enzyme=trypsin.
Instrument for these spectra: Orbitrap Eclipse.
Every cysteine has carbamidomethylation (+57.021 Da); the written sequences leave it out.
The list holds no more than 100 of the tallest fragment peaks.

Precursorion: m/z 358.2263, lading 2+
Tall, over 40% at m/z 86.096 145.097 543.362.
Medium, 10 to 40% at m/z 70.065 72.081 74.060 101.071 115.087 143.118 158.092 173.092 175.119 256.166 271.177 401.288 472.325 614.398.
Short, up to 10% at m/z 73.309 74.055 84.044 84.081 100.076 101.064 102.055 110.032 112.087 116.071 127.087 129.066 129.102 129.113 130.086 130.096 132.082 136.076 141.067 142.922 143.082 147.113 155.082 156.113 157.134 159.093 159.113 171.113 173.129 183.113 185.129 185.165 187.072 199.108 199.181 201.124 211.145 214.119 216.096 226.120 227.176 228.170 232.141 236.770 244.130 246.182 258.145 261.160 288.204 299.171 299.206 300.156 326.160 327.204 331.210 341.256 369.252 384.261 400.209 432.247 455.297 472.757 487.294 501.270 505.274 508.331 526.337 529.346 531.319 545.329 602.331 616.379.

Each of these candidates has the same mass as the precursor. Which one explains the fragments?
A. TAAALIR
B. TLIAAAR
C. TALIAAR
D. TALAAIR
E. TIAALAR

Result: A, TAAALIR.

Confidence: 0.99
Assignments:
  145.097 a2
  543.362 y5
  86.096 immonium L/I
  175.119 y1
  173.092 b2
  472.325 y4
  74.060 a1
  271.177 y2-17
  614.398 y6
  256.166 internal AAL
  401.288 y3
  115.087 internal AA-28
  158.092 y1-17
  288.204 y2
  143.082 internal AA
  244.130 b3
  199.181 internal LI-28
  157.134 internal AL-28
  384.261 y3-17
  214.119 internal AAA
  112.087 immonium R-17
  185.129 internal AL
  327.204 internal AAAL
  227.176 internal LI
  455.297 y4-17
  526.337 y5-17
  369.252 internal AALI
  226.120 b3-18
  155.082 b2-18
  129.113 immonium R